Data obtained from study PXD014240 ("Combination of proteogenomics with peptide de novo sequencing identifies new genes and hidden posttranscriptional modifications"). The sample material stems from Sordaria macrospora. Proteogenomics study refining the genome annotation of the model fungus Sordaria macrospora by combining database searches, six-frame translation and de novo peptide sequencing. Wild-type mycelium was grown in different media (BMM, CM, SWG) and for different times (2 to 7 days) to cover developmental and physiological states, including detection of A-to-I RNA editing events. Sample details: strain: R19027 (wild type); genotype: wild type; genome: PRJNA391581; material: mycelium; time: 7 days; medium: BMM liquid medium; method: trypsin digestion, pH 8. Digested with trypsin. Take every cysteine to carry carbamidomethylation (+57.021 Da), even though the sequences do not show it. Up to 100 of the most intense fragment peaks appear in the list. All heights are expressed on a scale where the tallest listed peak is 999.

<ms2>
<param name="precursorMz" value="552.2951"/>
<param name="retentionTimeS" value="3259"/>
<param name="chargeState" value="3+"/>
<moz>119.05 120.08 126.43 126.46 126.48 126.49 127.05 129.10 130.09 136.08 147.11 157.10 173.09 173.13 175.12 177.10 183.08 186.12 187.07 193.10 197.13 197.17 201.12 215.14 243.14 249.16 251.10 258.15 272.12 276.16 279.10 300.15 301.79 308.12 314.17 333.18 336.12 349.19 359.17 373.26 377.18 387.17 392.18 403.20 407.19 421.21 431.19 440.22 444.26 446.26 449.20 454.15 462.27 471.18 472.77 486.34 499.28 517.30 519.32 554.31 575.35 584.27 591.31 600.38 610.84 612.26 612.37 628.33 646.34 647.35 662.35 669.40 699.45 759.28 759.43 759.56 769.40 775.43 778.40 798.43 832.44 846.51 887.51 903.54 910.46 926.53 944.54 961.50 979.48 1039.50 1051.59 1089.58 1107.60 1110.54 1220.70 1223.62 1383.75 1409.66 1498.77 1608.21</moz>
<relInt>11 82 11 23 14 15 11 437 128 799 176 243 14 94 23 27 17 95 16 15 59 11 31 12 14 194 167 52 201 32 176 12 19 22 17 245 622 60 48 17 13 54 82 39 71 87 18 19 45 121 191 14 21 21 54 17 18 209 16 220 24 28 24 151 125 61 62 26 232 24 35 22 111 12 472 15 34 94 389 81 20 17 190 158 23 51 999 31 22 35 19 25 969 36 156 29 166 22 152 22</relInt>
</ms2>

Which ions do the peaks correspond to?
147.11 is y1, 276.16 is y2, 333.18 is y3, 446.26 is y4, 517.30 is y5, 646.34 is y6, 759.43 is y7, 887.51 is y8, 444.26 is y8++, 944.54 is y9, 472.77 is y9++, 1107.60 is y10, 554.31 is y10++, 1220.70 is y11, 610.84 is y11++, 1383.75 is y12, 1498.77 is y13, 778.40 is y14++, 157.10 is b2, 272.12 is b3, 130.09 is y1-NH3, 258.15 is y2-H2O, 499.28 is y5-H2O, 628.33 is y6-H2O, 926.53 is y9-H2O, 1089.58 is y10-H2O, 769.40 is y14-H2O++, 440.22 is b8-NH3++, 129.10 is a2, 186.12 is internal-GK, 187.07 is internal-GE, 215.14 is internal-LE-CO, 243.14 is internal-LE, 251.10 is internal-DY-CO, 279.10 is internal-DY, 314.17 is internal-LEA, 336.12 is internal-GDY, 349.19 is internal-YGK, 392.18 is internal-DYL, 449.20 is internal-GDYL, 462.27 is internal-LYGK, 136.08 is Imm-Y

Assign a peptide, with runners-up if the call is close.
VGDYLYGKLEALGEK - 99%
Likely interfering peptide: EAGFVNIVVR, 2+, precursor 552.31. Ions: 175.12 is y1, 373.26 is y3, 486.34 is y4, 600.38 is y5, 699.45 is y6, 846.51 is y7, 903.54 is y8